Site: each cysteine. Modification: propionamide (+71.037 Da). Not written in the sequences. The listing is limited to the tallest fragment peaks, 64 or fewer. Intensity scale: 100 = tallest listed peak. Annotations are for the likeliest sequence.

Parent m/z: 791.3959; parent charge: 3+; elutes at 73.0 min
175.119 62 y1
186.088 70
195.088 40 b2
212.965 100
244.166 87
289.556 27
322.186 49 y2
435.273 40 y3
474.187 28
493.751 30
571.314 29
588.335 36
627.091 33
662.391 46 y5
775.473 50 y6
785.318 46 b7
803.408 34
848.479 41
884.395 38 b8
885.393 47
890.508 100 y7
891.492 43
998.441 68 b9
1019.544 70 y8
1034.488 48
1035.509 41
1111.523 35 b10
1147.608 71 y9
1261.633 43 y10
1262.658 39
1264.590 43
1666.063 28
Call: GHLESM[Oxidation]NVNLNQEDLNLLFR (99%)
Molecular formula: C101H162N30O34S | Calculated mass: 2371.1590 Da | Bond coverage: 13 of 19 | Protein: Vacuolar protein sorting 13 homolog C (VPS13C, E1BPX1) | Position in protein: 1346-1365 | Taxon: Bos taurus | Residues the ladder does not order: G1-H2, L3-N7, N16-L17

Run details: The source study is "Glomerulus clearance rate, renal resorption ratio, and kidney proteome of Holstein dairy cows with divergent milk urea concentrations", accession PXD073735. Sample species: Bos taurus. Recorded for this sample: strain: German Holstein; material: kidney cortex and medulla; medium: total mixed ration, 15% crude protein. For digestion, trypsin was used. Spectra were acquired on Q Exactive HF.